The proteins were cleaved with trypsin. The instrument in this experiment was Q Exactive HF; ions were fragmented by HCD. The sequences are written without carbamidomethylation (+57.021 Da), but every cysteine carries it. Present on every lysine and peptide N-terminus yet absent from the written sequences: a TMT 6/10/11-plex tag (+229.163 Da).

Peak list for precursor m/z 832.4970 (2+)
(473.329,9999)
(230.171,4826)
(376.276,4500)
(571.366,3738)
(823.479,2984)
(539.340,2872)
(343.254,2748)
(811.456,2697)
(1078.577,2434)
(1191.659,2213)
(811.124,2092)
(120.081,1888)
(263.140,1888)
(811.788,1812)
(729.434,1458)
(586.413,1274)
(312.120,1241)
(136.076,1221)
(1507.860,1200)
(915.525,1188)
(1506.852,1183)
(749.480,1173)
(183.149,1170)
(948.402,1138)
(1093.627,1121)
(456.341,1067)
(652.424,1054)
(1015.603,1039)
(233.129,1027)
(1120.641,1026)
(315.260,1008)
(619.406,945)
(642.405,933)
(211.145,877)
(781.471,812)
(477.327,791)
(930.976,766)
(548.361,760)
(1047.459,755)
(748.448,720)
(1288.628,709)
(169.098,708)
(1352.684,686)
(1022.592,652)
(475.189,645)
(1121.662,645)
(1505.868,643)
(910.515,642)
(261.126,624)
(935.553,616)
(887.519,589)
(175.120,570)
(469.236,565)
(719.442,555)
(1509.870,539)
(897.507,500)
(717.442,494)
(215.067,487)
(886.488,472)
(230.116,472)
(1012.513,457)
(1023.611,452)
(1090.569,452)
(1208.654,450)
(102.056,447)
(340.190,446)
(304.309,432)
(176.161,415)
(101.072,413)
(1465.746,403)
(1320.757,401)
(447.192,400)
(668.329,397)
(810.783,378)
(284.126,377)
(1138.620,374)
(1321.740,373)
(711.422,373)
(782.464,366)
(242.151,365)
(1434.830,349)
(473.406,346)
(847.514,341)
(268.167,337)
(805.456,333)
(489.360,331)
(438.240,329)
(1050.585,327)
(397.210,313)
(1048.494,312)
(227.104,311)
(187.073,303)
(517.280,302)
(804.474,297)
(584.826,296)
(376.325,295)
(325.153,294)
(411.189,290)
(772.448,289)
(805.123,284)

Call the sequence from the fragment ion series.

The precursor at m/z 832.4970 with charge 2+ has a neutral mass of 1662.979 Da.

y fragments, read from the C-terminus, starting with one water and one proton (19.018):
y1 376.276: +357.258 = K(+229.16)
y2 473.329: +97.053 = P
y3 586.413: +113.084 = L/I
y4 749.480: +163.067 = Y
y5 935.553: +186.073 = W
y6 1022.592: +87.039 = S
y7 1093.627: +71.035 = A
y8 1208.654: +115.027 = D
y9 1321.740: +113.086 = L/I
From the last y ion to the intact peptide (MH+): 342.25 = L/I with the terminal +229.16

b-ion series, N-terminus onward, starting at 1.007 (a proton):
b1 343.254: +342.247 = L/I with the terminal +229.16
b2 456.341: +113.087 = L/I
b3 571.366: +115.025 = D
b4 642.405: +71.039 = A
b5 729.434: +87.029 = S
b6 915.525: +186.091 = W
b7 1078.577: +163.052 = Y
b8 1191.659: +113.082 = L/I
Spacing between the final b ion and MH+ minus water: 454.32 = a gap consistent with K(+229.16) + P

Matched peptide: LLDASWYLPK. Calculated mass: 1662.975 Da. The masses do not tell L from I, so that choice is not read from the ladders.

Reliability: 0.99
Peak assignments:
| m/z | ion |
|---|---|
| 136.076 | Y immonium |
| 183.149 | int. LP-CO |
| 187.073 | int. DA |
| 211.145 | int. LP |
| 230.171 | tag ion |
| 315.260 | a1 |
| 343.254 | b1 |
| 376.276 | y1 |
| 456.341 | b2 |
| 473.329 | y2 |
| 571.366 | b3 |
| 586.413 | y3 |
| 642.405 | b4 |
| 711.422 | b5-H2O |
| 729.434 | b5 |
| 749.480 | y4 |
| 887.519 | a6 |
| 897.507 | b6-H2O |
| 915.525 | b6 |
| 935.553 | y5 |
| 1022.592 | y6 |
| 1050.585 | a7 |
| 1078.577 | b7 |
| 1093.627 | y7 |
| 1191.659 | b8 |
| 1208.654 | y8 |
| 1321.740 | y9 |